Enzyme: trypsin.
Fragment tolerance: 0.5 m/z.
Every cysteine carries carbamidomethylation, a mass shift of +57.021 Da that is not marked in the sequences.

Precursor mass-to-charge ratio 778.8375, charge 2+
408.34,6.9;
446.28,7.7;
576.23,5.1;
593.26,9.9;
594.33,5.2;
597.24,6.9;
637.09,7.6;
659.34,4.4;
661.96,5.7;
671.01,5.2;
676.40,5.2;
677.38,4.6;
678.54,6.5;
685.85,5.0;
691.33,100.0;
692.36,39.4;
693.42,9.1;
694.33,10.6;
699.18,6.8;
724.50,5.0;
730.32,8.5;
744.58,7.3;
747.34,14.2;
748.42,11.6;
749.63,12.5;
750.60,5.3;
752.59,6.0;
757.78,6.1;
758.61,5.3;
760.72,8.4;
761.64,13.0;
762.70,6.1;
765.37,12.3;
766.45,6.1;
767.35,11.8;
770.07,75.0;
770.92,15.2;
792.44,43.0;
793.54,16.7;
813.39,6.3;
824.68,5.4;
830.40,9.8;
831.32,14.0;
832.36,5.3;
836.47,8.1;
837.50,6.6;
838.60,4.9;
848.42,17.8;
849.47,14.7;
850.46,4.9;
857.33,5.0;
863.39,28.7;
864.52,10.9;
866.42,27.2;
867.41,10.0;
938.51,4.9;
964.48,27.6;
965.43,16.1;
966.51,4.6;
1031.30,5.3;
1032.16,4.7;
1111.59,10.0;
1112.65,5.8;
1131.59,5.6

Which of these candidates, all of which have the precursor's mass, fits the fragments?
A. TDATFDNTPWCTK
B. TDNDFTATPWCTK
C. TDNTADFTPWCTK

Option B.

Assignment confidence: confident
Identified fragments:
| m/z | ion |
|---|---|
| 408.34 | y3 +CTK |
| 594.33 | y4 +W |
| 691.33 | y5 +P |
| 792.44 | y6 +T |
| 863.39 | y7 +A |
| 964.48 | y8 +T |
| 1111.59 | y9 +F |
| 446.28 | b4 |
| 593.26 | b5 +F |
| 694.33 | b6 +T |
| 765.37 | b7 +A |
| 866.42 | b8 +T |
| 676.40 | b6-H2O |
| 747.34 | b7-H2O |
| 848.42 | b8-H2O |
| 1131.59 | b10-H2O |
| 770.07 | precursor-H2O++ |
| 692.36 | y5 M+1 |
| 766.45 | b7 M+1 |
| 793.54 | y6 M+1 |
| 864.52 | y7 M+1 |
| 867.41 | b8 M+1 |
| 965.43 | y8 M+1 |
| 1112.65 | y9 M+1 |